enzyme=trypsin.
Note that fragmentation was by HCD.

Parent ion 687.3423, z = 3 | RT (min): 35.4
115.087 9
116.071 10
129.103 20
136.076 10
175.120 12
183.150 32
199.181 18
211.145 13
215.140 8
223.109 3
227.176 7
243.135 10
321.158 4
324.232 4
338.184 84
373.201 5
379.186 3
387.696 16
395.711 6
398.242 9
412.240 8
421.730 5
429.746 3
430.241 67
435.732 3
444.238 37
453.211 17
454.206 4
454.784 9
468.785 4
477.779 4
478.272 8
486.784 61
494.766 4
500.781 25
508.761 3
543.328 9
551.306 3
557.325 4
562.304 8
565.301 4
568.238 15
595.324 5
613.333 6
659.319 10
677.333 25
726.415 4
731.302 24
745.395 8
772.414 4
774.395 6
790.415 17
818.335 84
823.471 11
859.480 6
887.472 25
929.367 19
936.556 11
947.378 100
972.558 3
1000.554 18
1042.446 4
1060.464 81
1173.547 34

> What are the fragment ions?
- 136.076: imm. Y
- 175.120: y1
- 183.150: internal PI-CO
- 199.181: internal II-CO
- 211.145: internal PI
- 215.140: internal IE-CO
- 227.176: internal II
- 243.135: internal IE
- 321.158: y2-NH3
- 324.232: internal PII
- 338.184: y2
- 379.186: b7-NH3^2+
- 387.696: b7^2+
- 444.238: b8^2+
- 453.211: y3
- 500.781: b9^2+
- 557.325: b10^2+
- 562.304: b5
- 568.238: y4
- 613.333: b11-NH3^2+
- 659.319: b6-H2O
- 677.333: b6
- 731.302: y5
- 818.335: y6
- 823.471: b8-CH4SO
- 859.480: a8
- 887.472: b8
- 929.367: y7-H2O
- 936.556: b9-CH4SO
- 947.378: y7
- 972.558: a9
- 1000.554: b9
- 1042.446: y8-H2O
- 1060.464: y8
- 1173.547: y9

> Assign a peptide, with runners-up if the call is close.
KGTM(ox)KDPIIIESYDDYR
Reliability: 99%

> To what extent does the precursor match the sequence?
The calculated m/z equals 687.3383; accordingly, the error equals +5.8 ppm.

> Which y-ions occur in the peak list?
y1, y2, y3, y4, y5, y6, y7, y8 and y9.

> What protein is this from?
Cytochrome c oxidase subunit 4, mitochondrial (COX4, P04037), residues 91 to 107.

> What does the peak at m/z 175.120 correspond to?
The signal at m/z 175.120 corresponds to y1, namely the last residue (R), charge 1+.